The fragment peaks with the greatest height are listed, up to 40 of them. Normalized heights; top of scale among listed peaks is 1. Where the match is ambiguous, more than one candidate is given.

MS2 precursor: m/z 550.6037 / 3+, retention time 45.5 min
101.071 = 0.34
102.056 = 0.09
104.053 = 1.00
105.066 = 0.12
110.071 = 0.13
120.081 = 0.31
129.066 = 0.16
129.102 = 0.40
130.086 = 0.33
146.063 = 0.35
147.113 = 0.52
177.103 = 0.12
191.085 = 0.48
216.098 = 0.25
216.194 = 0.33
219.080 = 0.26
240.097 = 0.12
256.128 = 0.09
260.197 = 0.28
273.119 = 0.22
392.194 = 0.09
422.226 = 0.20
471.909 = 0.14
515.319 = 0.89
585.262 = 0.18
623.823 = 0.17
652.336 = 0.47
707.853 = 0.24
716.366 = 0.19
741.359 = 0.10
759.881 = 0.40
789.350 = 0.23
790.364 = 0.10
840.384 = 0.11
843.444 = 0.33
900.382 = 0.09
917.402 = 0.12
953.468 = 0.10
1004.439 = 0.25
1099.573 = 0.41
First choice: MSQGFPSERDPSALK 99%
Modified residues: none
Elemental formula: C70H112N20O24S
Precursor error: +0.8 ppm
Explained intensity: 70%
From protein: Eukaryotic translation initiation factor 4 gamma 3 (Eif4g3, Q80XI3)
Taxon: Mus musculus
Marked peaks:
mz,ion
147.113,y1
260.197,y2
515.319,y5
1099.573,y10
623.823,y11^2+
652.336,y12^2+
716.366,y13^2+
759.881,y14^2+
219.080,b2
129.102,y1-H2O
130.086,y1-NH3
707.853,y13-NH3^2+
191.085,a2
216.098,internal SQ
256.128,internal PSA
273.119,internal SQG
585.262,internal PSERD
101.071,imm Q
102.056,imm E
104.053,imm M
120.081,imm F

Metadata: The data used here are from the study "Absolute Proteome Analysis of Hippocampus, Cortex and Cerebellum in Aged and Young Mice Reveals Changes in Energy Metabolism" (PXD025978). Sample: Mus musculus. Sample conditions: strain: C57BL/10J; extract: SDS lysate, MED FASP LysC and trypsin digest. The digest was prepared with trypsin. The instrument was Q Exactive HF, and the fragmentation method was HCD.